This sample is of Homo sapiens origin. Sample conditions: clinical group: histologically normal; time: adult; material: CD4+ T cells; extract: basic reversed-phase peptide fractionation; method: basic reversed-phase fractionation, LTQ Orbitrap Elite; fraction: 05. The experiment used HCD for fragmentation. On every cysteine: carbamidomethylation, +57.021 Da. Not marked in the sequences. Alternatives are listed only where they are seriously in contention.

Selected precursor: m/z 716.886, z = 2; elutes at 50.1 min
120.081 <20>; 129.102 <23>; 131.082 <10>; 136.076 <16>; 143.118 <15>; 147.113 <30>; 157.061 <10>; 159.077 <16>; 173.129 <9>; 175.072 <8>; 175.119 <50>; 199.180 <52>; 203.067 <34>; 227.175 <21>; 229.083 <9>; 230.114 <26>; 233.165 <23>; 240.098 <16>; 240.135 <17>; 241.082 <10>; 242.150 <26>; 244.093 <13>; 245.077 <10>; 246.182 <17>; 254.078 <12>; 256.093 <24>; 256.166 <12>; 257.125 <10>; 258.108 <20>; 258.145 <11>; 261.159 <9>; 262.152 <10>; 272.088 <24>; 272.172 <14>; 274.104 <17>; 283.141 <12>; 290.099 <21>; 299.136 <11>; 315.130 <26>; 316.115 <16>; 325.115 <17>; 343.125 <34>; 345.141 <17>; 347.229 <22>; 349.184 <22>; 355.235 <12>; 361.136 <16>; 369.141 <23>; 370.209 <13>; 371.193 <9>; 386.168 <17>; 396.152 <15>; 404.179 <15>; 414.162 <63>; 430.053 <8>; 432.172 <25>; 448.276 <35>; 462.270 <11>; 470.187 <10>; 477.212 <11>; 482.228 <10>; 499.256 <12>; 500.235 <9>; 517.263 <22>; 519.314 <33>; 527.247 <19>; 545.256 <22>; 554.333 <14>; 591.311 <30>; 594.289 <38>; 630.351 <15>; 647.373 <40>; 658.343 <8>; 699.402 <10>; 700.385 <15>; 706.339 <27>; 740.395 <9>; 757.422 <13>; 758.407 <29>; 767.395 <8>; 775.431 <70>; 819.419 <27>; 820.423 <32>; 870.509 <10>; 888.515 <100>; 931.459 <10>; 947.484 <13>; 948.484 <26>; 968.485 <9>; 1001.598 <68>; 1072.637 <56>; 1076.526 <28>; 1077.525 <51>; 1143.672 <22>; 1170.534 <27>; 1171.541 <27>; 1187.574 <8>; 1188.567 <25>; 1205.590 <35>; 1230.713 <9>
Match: SN[Deamidated]SAALIQQATTVK (near certain, 99%)
Elemental formula: C60H105N17O23; Bond coverage: 12 of 13; Protein: Large ribosomal subunit protein uL6 (RPL9, P32969); Measured neutral mass: 1431.757 Da; Order not fixed by the main ion series: S1-N2
Interpreted peaks:
y1-H2O: 129.102
y1: 147.113
a2: 175.072
b2: 203.067
internal SAA: 230.114
y2: 246.182
internal N[Deamidated]SA-H2O: 256.093
internal AAL: 256.166
b3-H2O: 272.088
internal N[Deamidated]SA: 274.104
b3: 290.099
b4-H2O: 343.125
internal N[Deamidated]SAA: 345.141
y3: 347.229
internal LIQ: 355.235
b4: 361.136
internal IQQ: 370.209
a5: 404.179
b5-H2O: 414.162
b5: 432.172
y4: 448.276
a6: 517.263
y5: 519.314
b6-H2O: 527.247
b6: 545.256
y6-NH3: 630.351
y6: 647.373
b7: 658.343
y7-H2O: 757.422
y7-NH3: 758.407
y7: 775.431
y8-H2O: 870.509
y8: 888.515
y9: 1001.598
y10: 1072.637
y11: 1143.672
y12: 1230.713